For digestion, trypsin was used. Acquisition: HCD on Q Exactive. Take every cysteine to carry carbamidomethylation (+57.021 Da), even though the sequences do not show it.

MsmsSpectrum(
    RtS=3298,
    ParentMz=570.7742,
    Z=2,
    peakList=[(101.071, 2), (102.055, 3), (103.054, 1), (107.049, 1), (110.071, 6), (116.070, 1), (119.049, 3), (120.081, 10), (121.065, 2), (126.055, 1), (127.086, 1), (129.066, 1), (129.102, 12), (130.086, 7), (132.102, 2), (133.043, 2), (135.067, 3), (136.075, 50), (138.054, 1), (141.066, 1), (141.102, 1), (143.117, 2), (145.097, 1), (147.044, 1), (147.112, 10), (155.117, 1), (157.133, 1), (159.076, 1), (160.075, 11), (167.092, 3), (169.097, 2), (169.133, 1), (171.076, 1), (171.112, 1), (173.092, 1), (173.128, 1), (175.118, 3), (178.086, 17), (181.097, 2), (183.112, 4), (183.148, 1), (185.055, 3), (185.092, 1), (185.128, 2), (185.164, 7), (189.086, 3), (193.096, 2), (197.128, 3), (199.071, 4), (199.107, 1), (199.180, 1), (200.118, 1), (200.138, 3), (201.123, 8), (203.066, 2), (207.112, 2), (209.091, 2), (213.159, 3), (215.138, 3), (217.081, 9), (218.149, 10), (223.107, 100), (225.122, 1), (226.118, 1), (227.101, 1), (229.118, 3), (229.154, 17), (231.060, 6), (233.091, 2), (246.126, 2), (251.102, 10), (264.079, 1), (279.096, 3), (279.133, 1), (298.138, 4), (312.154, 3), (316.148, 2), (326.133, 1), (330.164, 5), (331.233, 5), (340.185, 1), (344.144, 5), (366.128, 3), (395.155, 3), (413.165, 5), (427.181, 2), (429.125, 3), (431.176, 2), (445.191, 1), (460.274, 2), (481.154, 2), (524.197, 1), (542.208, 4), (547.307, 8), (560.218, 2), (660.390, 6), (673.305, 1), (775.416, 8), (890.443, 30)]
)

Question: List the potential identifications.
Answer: SYDDLSEIAK - near certain, 99%

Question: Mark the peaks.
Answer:
ion	m/z
a2	223.107
imm. Y	136.075
y8	890.443
y1-H2O	129.102
b2	251.102
y2	218.149
y1	147.112
internal SE	217.081
y7	775.416
y5	547.307
y2-NH3	201.123
y1-NH3	130.086
internal DD	231.060
y6	660.390
y3	331.233
internal DDL	344.144
internal LSE	330.164
internal DLS-H2O	298.138
internal SE-H2O	199.071
imm. E	102.055
internal DL	229.118
internal SE-CO	189.086
internal YD	279.096
b3	366.128
internal LSE-H2O	312.154
y2-H2O	200.138
y4	460.274
internal DD-CO	203.066
internal DLS	316.148
b2-H2O	233.091
b4	481.154
internal DDLS	431.176
internal IA	185.128
internal DLSE	445.191
internal IA-CO	157.133

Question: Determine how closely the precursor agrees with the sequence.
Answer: Error in ppm: -0.7 (calculated m/z 570.7746).

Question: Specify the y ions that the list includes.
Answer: y1, y2, y3, y4, y5, y6, y7 and y8.

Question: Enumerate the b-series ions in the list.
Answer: b2, b3 and b4.